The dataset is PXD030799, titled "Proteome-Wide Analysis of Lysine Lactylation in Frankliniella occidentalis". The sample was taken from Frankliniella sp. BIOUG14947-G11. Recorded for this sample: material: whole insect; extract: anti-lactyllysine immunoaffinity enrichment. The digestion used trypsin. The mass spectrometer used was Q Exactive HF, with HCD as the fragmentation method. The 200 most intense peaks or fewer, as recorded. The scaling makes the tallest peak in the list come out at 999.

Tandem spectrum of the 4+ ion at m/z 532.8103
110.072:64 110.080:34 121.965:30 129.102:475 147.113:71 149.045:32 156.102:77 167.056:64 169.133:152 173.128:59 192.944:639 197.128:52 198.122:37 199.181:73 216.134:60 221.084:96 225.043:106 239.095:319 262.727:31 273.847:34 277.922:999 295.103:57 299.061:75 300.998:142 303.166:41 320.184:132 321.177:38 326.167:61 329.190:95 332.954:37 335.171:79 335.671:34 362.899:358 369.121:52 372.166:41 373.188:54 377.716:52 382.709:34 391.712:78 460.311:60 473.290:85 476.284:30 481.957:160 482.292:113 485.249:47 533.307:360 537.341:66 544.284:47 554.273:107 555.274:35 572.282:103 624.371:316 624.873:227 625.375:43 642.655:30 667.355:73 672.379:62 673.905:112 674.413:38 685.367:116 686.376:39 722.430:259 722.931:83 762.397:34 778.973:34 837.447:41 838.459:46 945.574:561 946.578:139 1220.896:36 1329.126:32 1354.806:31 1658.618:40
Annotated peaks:
ion	m/z
y(1)	147.11
y(3)	460.31
y(7)	945.57
y(7)²⁺	473.29
y(8)²⁺	537.34
y(10)²⁺	624.37
y(11)²⁺	673.91
y(12)²⁺	722.43
y(12)³⁺	481.96
y(13)²⁺	778.97
y(17)³⁺	672.38
b(4)	485.25
b(5)	572.28
b(6)	685.37
b(7)²⁺	391.71
y(1)-H2O	129.10
b(5)-H2O	554.27
b(6)-H2O	667.36
b(7)-H2O²⁺	382.71
a(2)	173.13
a(5)	544.28
int SSK	303.17
int SFH	372.17
int PFQ	373.19
imm(H)	110.07
y(12)³⁺ 13C	482.29
b(5)-H2O 13C	555.27
y(10)²⁺ 13C	624.87
y(10)²⁺ 13C2	625.38
y(11)²⁺ 13C	674.41
b(6) 13C	686.38
y(12)²⁺ 13C	722.93
y(7) 13C	946.58
Suggested sequence: LSFHSLPVSSKPFQIK[Lactyl]LK
Reliability: fairly confident, 85%
Next best: something unlisted (doubtful, 15%)
Modified residues: lactylation on K16; Molecular formula: C101H162N24O26; Theoretical neutral mass: 2127.2092 Da; Bonds covered: 10 of 17; Precursor neutral mass: 2127.212 Da; Residues the ladder does not order: S2-H4, P12-I15, K16-L17